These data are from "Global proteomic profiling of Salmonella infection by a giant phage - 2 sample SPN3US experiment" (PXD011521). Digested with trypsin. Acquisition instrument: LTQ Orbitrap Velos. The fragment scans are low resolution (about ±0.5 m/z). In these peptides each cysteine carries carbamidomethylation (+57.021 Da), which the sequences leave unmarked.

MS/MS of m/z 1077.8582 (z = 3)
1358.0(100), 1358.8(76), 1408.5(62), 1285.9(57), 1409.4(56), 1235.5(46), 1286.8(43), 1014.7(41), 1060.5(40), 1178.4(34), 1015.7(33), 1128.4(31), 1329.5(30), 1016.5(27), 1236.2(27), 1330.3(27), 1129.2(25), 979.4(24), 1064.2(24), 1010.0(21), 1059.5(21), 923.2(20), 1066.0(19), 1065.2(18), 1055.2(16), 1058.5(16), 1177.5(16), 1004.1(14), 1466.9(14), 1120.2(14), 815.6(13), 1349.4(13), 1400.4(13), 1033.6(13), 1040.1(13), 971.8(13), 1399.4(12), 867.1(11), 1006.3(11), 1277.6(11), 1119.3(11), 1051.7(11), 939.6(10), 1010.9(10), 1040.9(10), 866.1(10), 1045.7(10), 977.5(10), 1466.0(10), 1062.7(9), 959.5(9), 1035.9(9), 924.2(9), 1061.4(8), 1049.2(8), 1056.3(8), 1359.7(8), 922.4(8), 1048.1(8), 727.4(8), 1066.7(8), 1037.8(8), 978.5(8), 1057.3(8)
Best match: DANDTGSTDVQVALLTAQINHLQGHFAEHK selected as M+1 - 0.35; DAN(deam)DTGSTDVQVALLTAQINHLQGHFAEHK - 0.15; DANDTGSTDVQ(deam)VALLTAQINHLQGHFAEHK - 0.10; DANDTGSTDVQVALLTAQIN(deam)HLQGHFAEHK - 0.10
Fragment assignments for the leading candidate: 815.6: y14^2, 866.1: y15^2, 922.4: y16^2, 979.4: y17^2, 1014.7: y18^2 or b20^2, 1064.2: y19^2, 1066.7: y9, 1128.4: y20^2, 1235.5: y22^2, 1285.9: y23^2, 1329.5: y24^2, 1358.0: y25^2, 1408.5: y26^2